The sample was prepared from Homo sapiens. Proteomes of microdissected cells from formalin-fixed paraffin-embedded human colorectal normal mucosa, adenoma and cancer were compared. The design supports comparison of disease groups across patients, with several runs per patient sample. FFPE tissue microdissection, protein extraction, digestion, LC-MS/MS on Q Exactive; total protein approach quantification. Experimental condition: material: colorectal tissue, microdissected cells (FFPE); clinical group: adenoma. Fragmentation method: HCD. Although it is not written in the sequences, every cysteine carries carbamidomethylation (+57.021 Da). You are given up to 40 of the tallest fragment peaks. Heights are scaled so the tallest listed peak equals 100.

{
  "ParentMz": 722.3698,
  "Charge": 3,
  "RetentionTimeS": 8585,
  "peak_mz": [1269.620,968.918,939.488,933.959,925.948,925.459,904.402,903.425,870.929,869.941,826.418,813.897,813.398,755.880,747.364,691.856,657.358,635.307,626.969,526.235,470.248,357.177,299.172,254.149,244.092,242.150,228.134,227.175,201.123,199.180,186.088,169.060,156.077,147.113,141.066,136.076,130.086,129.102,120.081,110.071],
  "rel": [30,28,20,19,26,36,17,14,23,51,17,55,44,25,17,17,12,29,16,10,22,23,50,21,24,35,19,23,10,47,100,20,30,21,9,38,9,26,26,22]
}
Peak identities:
ion	m/z
y4	470.248
y7	826.418
y11	1269.620
y12++	691.856
y13++	755.880
y14++	813.398
y15++	869.941
b2	186.088
b3	299.172
y13-NH3++	747.364
y16-NH3++	925.459
b2-NH3	169.060
NL internal	228.134
LQ internal	242.150
DQ internal	244.092
QID internal	357.177
imm. H	110.071
y14++ M+1	813.897
Putative peptide: ANLQIDQINTDLNLERSHA
Chance of being right: 99%
Mods: none
Molecular formula: C90H149N29O33
Mass error: +0.1 ppm
Bonds covered: 9 of 18
Protein match: Myosin-9 (MYH9, P35579)
Protein positions: 1755-1773
Species: Homo sapiens
Measured neutral mass: 2164.088 Da